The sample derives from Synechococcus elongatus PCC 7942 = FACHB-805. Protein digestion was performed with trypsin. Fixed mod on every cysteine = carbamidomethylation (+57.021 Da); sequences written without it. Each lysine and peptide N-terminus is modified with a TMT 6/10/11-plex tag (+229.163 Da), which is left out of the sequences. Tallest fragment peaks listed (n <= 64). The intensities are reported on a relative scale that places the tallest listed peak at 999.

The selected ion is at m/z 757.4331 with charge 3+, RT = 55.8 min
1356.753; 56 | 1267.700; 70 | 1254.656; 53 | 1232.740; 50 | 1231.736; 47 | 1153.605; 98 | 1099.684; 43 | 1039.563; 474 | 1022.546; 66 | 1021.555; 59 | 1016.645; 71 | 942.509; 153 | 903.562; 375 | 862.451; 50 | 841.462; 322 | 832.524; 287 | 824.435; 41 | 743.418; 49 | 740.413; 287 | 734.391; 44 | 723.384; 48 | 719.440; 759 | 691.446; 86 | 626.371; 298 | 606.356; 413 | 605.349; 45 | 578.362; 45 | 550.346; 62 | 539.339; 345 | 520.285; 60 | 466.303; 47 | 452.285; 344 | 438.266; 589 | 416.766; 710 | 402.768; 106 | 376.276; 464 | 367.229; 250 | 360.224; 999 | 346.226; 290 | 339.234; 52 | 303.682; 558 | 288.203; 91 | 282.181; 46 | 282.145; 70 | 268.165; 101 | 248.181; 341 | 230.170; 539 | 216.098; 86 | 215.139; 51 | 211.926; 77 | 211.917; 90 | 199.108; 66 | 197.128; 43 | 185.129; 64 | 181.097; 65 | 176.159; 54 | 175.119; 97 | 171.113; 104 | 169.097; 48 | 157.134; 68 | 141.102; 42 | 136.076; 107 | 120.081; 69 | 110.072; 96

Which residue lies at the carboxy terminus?
Lysine (K)

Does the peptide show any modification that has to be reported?
No, there is none to report.

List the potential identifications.
HAPALLALTNPTTNSYK
Reliability: firm
Alternative assignments: none

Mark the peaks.
360.224: b5 2+
719.440: b5
416.766: b6 2+
438.266: b2
303.682: b4 2+
230.170: tag ion
1039.563: y7
376.276: y1
606.356: b4
903.562: b7
539.339: y2
452.285: b7 2+
841.462: y5
626.371: y3
740.413: y4
832.524: b6
367.229: b1
942.509: y6
136.076: immonium Y
171.113: int PT-CO
268.165: b3 2+
1153.605: y8
110.072: immonium H
216.098: int TN
691.446: a5
1016.645: b8
157.134: int AL-CO
199.108: int PT
181.097: int PT-H2O
185.129: int AL
550.346: b9-H2O 2+
520.285: y7 2+
1021.555: y7-H2O
1254.656: y9
339.234: a1
215.139: int LT
1232.740: b10 isotope
169.097: int AP
723.384: y4-NH3
1231.736: b10
466.303: int PALLA
282.181: int PAL
578.362: a4
1099.684: b9-H2O
197.128: int LT-H2O
141.102: int AP-CO
824.435: y5-NH3

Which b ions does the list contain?
b1, b2, b3, b4, b5, b6, b7, b8 and b10.

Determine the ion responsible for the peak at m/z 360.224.
m/z 360.224 represents b5 2+, namely the first 5 residues (HAPAL), charge 2+.

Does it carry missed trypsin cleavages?
It has none.

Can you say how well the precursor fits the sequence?
The error is -2.7 ppm, given a calculated m/z of 757.4351.